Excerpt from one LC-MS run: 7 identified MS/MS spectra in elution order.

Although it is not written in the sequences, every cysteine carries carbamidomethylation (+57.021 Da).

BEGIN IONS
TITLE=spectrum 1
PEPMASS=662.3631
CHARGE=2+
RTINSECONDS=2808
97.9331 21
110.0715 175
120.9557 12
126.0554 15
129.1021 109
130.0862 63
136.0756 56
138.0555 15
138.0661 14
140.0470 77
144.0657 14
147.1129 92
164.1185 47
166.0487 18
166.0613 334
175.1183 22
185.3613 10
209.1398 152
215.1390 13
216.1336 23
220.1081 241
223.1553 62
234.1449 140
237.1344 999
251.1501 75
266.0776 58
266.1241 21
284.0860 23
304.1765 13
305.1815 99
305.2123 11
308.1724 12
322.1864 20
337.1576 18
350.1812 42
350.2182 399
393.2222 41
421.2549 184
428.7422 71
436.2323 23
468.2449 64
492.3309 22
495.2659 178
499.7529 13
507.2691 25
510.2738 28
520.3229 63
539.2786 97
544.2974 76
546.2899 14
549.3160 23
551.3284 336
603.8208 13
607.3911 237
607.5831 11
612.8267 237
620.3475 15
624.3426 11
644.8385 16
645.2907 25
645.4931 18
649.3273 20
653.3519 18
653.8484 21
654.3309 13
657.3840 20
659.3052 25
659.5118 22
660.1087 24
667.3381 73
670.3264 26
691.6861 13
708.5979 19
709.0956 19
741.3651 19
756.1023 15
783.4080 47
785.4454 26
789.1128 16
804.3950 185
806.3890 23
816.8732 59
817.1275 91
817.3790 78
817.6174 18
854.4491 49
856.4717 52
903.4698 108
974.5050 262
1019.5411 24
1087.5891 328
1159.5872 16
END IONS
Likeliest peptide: VHLAVHQAYASK
Match confidence: firm, 99%
Modifications: none | Share of listed intensity explained: 64% | Bond coverage: 11 of 11 | From protein: Uncharacterized protein (NEMVEDRAFT_v1g242245, A7S1R9) | Protein positions: 329-340 | Precursor neutral mass: 1322.712 Da | Residues the ladder does not order: none
Fragment ions:
immonium H: 110.0715
y1-H2O: 129.1021
y1-NH3: 130.0862
immonium Y: 136.0756
y1: 147.1129
a2: 209.1398
y2-H2O: 216.1336
HL-CO internal: 223.1553
y2: 234.1449
b2: 237.1344
HL internal: 251.1501
HQ internal: 266.1241
y3: 305.1815
AVH internal: 308.1724
HLA internal: 322.1864
b3: 350.2182
b7(2+): 393.2222
b4: 421.2549
b8(2+): 428.7422
AVHQ internal: 436.2323
y4: 468.2449
a5: 492.3309
b9(2+): 510.2738
b5: 520.3229
y5: 539.2786
y10(2+): 544.2974
y11-H2O(2+): 603.8208
y11(2+): 612.8267
y6-H2O: 649.3273
p-H2O(2+): 653.3519
p-NH3(2+): 653.8484
b6: 657.3840
y6: 667.3381
b7: 785.4454
y7: 804.3950
b8: 856.4717
y8: 903.4698
y9: 974.5050
b9: 1019.5411
y10: 1087.5891

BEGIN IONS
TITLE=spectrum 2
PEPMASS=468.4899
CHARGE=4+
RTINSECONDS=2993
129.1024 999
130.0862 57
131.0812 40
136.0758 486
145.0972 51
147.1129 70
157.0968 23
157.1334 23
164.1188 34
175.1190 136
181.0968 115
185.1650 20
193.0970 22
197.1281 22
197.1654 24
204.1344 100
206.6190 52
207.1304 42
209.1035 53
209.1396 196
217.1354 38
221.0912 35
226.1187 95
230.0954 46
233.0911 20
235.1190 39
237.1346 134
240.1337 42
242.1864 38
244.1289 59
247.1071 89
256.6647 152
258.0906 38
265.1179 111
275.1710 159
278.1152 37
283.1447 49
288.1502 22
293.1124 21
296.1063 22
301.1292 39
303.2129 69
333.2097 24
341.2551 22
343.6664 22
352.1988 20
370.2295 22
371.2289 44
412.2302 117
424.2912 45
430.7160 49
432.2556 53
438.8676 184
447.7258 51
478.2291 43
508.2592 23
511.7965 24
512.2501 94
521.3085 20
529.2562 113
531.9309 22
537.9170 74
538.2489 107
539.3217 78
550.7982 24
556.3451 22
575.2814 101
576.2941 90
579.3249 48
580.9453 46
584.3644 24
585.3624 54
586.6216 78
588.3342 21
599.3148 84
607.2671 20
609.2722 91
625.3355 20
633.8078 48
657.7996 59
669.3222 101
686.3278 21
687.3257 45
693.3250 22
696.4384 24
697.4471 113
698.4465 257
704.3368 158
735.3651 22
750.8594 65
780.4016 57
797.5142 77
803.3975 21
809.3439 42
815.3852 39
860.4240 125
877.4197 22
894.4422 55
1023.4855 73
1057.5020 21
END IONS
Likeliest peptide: IKEYADKYGVEYHAGK
Match confidence: firm, 99%
Modifications: none | Share of listed intensity explained: 43% | Bond coverage: 15 of 15 | Precursor neutral mass: 1869.930 Da | Residues the ladder does not order: none
Fragment ions:
y1-H2O: 129.1024
y1-NH3: 130.0862
immonium Y: 136.0758
y1: 147.1129
y2: 204.1344
y4(2+): 206.6190
b2: 242.1864
y3: 275.1710
y5(2+): 288.1502
y6-H2O(2+): 343.6664
b3: 371.2289
y4: 412.2302
y8(2+): 430.7160
YADK internal: 478.2291
y9(2+): 512.2501
y10(2+): 576.2941
y15(3+): 586.6216
y11(2+): 633.8078
y12(2+): 669.3222
y6-H2O: 686.3278
y6: 704.3368
y13(2+): 750.8594
y7: 803.3975
y14(2+): 815.3852
y8: 860.4240
y9: 1023.4855

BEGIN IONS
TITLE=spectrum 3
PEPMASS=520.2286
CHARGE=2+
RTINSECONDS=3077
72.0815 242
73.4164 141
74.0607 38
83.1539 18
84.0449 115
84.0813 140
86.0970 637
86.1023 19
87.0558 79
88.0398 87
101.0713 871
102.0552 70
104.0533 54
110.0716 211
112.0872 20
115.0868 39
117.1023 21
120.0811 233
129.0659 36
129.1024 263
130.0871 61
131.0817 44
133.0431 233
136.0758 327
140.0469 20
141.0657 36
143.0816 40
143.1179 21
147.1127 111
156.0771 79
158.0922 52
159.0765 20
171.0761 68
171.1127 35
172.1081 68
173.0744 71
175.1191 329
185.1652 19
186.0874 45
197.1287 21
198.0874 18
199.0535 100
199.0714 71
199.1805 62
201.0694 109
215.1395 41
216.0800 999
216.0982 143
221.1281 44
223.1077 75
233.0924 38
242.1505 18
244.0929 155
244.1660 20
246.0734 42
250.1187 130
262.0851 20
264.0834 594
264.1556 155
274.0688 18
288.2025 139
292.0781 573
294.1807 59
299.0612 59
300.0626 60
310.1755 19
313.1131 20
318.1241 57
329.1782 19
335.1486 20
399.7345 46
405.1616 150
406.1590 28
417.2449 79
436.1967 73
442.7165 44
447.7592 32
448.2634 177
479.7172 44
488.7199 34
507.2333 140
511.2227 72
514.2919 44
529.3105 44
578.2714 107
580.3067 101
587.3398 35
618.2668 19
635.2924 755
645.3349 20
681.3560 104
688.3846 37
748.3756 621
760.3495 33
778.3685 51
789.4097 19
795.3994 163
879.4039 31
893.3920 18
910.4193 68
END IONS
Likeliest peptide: CMLGAATCR
Match confidence: firm, 99%
Modifications: only the fixed ones | Share of listed intensity explained: 38% | Bond coverage: 7 of 8 | From protein: Kazal-like domain-containing protein (NEMVEDRAFT_v1g205537, A7S1Y8) | Protein positions: 102-110 | Precursor neutral mass: 1038.443 Da | Residues the ladder does not order: C1-M2
Fragment ions:
immonium T: 74.0607
immonium L/I: 86.0970
immonium M: 104.0533
immonium R-NH3: 112.0872
a1: 133.0431
y1-NH3: 158.0922
y1: 175.1191
LGA internal: 242.1505
a2: 264.0834
b2-H2O: 274.0688
b2: 292.0781
y2-NH3: 318.1241
y2: 335.1486
b3: 405.1616
y3: 436.1967
y4: 507.2333
p-H2O(2+): 511.2227
y5: 578.2714
y6-NH3: 618.2668
y6: 635.2924
y7: 748.3756

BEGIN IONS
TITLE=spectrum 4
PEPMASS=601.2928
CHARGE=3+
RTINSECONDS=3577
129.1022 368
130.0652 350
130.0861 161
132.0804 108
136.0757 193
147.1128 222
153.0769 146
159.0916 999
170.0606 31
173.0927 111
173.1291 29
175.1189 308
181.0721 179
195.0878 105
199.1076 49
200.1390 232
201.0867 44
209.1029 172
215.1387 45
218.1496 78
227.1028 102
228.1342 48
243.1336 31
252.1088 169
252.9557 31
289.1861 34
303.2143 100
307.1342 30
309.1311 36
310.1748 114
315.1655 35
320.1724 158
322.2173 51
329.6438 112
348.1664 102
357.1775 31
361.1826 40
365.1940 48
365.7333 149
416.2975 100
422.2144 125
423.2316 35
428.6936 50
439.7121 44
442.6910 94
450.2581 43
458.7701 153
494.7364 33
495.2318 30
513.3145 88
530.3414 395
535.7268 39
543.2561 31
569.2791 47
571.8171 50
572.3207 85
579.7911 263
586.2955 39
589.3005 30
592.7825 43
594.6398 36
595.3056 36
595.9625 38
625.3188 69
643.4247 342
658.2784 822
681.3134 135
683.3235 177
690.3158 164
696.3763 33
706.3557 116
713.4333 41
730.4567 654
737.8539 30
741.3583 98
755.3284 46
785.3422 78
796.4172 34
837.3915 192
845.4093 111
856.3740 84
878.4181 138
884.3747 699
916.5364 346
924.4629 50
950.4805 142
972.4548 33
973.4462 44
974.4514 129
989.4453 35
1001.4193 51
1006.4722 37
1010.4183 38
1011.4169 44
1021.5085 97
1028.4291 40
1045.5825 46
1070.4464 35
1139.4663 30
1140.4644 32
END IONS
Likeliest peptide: HGNLFNIQHCGTIYK
Match confidence: good, 90%
Modifications: only the fixed ones | Share of listed intensity explained: 19% | Bond coverage: 11 of 14 | From protein: Propionyl-CoA carboxylase alpha chain, mitochondrial (NEMVEDRAFT_v1g171935, A7SLP5) | Protein positions: 598-612 | Precursor neutral mass: 1800.857 Da | Residues the ladder does not order: H1-G2, C10-T12
Fragment ions:
y1-H2O: 129.1022
y1-NH3: 130.0861
immonium Y: 136.0757
y1: 147.1128
b2: 195.0878
b3: 309.1311
y2: 310.1748
b4: 422.2144
y7(2+): 439.7121
y8-H2O(2+): 494.7364
y8-NH3(2+): 495.2318
b5: 569.2791
b12-H2O(2+): 681.3134
b6: 683.3235
b12(2+): 690.3158
b13-H2O(2+): 737.8539
y6: 741.3583
b7: 796.4172
y7: 878.4181
b8: 924.4629
y8-NH3: 989.4453
y8: 1006.4722

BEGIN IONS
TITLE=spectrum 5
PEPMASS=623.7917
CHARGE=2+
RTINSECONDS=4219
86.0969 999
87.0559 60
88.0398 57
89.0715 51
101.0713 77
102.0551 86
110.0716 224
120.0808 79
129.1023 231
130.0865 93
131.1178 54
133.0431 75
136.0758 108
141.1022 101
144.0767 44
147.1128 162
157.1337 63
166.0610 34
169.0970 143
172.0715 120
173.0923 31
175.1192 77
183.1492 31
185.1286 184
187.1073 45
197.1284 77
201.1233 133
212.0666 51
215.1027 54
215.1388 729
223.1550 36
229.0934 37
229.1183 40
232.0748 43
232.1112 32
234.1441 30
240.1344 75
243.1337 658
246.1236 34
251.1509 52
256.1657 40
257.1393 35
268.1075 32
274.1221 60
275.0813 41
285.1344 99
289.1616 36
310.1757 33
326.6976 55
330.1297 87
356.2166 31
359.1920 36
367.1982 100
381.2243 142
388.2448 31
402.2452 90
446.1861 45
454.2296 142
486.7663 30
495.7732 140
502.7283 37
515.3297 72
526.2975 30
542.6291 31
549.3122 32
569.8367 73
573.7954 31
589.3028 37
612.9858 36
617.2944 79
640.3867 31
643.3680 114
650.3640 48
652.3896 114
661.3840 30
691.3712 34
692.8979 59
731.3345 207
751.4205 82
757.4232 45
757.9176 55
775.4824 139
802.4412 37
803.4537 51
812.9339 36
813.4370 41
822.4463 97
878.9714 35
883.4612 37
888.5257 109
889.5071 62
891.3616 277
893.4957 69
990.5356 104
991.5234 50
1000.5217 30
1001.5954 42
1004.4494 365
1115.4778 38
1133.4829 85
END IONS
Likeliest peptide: LELCNYSGYK
Match confidence: firm, 99%
Modifications: only the fixed ones | Share of listed intensity explained: 49% | Bond coverage: 9 of 9 | From protein: Large ribosomal subunit protein eL24 (NEMVEDRAFT_v1g247521, A7SUQ5) | Protein positions: 3-12 | Precursor neutral mass: 1245.569 Da | Residues the ladder does not order: none
Fragment ions:
immonium L/I: 86.0969
immonium N: 87.0559
immonium E: 102.0551
y1-H2O: 129.1023
y1-NH3: 130.0865
immonium C(cam): 133.0431
immonium Y: 136.0758
y1: 147.1128
a2: 215.1388
b2: 243.1337
LC internal: 274.1221
CN internal: 275.0813
y2: 310.1757
b3: 356.2166
y3: 367.1982
y7(2+): 446.1861
y4: 454.2296
y8(2+): 502.7283
y5: 617.2944
y6: 731.3345
y7: 891.3616
y8: 1004.4494
y9-H2O: 1115.4778
y9: 1133.4829

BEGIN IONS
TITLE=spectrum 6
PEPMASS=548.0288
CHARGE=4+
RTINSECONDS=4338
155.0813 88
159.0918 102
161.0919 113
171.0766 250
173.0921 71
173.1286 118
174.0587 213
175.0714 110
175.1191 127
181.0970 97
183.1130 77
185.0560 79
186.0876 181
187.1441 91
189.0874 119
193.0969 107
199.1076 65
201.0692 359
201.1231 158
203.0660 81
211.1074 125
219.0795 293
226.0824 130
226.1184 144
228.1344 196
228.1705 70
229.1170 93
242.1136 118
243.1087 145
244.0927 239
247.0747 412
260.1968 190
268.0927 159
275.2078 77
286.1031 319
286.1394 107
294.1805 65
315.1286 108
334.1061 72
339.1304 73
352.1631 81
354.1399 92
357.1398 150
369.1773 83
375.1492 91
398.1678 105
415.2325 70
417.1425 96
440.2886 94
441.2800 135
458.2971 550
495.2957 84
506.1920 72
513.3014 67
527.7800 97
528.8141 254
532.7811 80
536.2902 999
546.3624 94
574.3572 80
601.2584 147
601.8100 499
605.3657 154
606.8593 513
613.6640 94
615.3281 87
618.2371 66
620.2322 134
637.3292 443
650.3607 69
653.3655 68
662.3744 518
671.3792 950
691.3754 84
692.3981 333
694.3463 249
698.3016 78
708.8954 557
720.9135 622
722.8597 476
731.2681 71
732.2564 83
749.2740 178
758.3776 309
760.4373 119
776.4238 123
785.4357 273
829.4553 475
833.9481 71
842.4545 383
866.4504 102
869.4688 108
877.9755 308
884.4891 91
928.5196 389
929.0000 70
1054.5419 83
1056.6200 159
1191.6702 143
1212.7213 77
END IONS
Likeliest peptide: MDSTANEVEGVKVHSFPTIK
Match confidence: firm, 99%
Modifications: none | Share of listed intensity explained: 55% | Bond coverage: 15 of 19 | From protein: Protein disulfide-isomerase (NEMVEDRAFT_v1g118540, A7SHH5) | Protein positions: 422-441 | Precursor neutral mass: 2188.086 Da | Residues the ladder does not order: M1-D2, G10-V11, P17-T18, I19-K20
Fragment ions:
TA-H2O internal: 155.0813
ST-CO internal: 161.0919
ST-H2O internal: 171.0766
TA internal: 173.0921
DS-CO internal: 175.0714
PT-H2O internal: 181.0970
DS-H2O internal: 185.0560
AN internal: 186.0876
ST internal: 189.0874
PT internal: 199.1076
EV-CO internal: 201.1231
DS internal: 203.0660
EV-H2O internal: 211.1074
a2: 219.0795
NE-H2O internal: 226.0824
VK internal: 228.1705
EV internal: 229.1170
NE internal: 244.0927
b2: 247.0747
y2: 260.1968
VEG internal: 286.1394
y5-H2O(2+): 294.1805
ANE internal: 315.1286
b3: 334.1061
DSTA internal: 375.1492
y7(2+): 415.2325
b4-H2O: 417.1425
y4-H2O: 440.2886
y4: 458.2971
b5: 506.1920
y9(2+): 528.8141
y5: 605.3657
y11(2+): 606.8593
b6: 620.2322
y12-H2O(2+): 662.3744
y12(2+): 671.3792
y6: 692.3981
y13(2+): 720.9135
b7-H2O: 731.2681
b7-NH3: 732.2564
b7: 749.2740
y14-H2O(2+): 776.4238
y14(2+): 785.4357
y7: 829.4553
y15-NH3(2+): 833.9481
y15(2+): 842.4545
y16-NH3(2+): 869.4688
y16(2+): 877.9755
y8: 928.5196
y9: 1056.6200

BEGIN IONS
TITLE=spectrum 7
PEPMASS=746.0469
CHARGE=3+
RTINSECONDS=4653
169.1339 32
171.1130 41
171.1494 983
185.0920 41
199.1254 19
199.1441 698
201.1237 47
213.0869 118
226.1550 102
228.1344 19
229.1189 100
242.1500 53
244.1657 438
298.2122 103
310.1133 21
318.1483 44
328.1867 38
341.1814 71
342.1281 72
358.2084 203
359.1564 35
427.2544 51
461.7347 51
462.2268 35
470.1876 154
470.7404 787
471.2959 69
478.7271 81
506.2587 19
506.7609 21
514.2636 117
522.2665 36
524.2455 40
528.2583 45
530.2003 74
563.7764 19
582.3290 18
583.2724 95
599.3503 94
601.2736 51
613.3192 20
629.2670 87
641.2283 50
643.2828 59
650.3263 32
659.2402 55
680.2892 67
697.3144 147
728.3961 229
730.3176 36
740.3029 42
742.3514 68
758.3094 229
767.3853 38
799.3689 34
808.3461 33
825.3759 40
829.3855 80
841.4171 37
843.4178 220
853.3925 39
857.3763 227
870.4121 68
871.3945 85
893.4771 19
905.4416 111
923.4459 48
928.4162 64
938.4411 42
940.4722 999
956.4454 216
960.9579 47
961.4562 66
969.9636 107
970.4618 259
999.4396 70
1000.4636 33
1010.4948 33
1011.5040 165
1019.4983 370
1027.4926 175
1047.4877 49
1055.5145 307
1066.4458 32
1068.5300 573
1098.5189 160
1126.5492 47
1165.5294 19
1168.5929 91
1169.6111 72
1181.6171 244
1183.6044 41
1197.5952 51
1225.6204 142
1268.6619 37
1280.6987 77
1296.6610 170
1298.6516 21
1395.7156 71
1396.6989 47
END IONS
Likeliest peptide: VVVEGYGHDVIGAPDEQLNPK
Match confidence: firm, 99%
Modifications: none | Share of listed intensity explained: 75% | Bond coverage: 15 of 20 | From protein: Tyrosine--tRNA ligase (NEMVEDRAFT_v1g217910, A7SV20) | Protein positions: 477-497 | Precursor neutral mass: 2235.119 Da | Residues the ladder does not order: G5-H8, P20-K21
Fragment ions:
IG internal: 171.1130
a2: 171.1494
PD-CO internal: 185.0920
b2: 199.1441
VE-CO internal: 201.1237
PD internal: 213.0869
y2-H2O: 226.1550
LN internal: 228.1344
VE internal: 229.1189
QL internal: 242.1500
y2: 244.1657
b3: 298.2122
GHD internal: 310.1133
VVE internal: 328.1867
y3-NH3: 341.1814
PDE internal: 342.1281
y3: 358.2084
b4: 427.2544
y8-H2O(2+): 461.7347
y8-NH3(2+): 462.2268
PDEQ internal: 470.1876
y8(2+): 470.7404
y4: 471.2959
b9(2+): 478.7271
y9(2+): 506.2587
y9(2+)+i: 506.7609
b10(2+): 528.2583
y5-NH3: 582.3290
PDEQL internal: 583.2724
y5: 599.3503
b12(2+): 613.3192
PDEQLN internal: 697.3144
y6: 728.3961
b8: 841.4171
y7: 843.4178
y17(2+): 905.4416
y8-NH3: 923.4459
b9-H2O: 938.4411
y8: 940.4722
b9: 956.4454
y18-H2O(2+): 960.9579
y18-NH3(2+): 961.4562
y18(2+): 969.9636
y19-H2O(2+): 1010.4948
y9: 1011.5040
y19(2+): 1019.4983
b10: 1055.5145
y10: 1068.5300
b11: 1168.5929
y11: 1181.6171
b12: 1225.6204
a13: 1268.6619
b13: 1296.6610
y13: 1395.7156

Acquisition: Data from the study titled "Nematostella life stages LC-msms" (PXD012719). The sample was taken from Nematostella vectensis. The protease used was trypsin. Instrument: Q Exactive (fragmentation by HCD).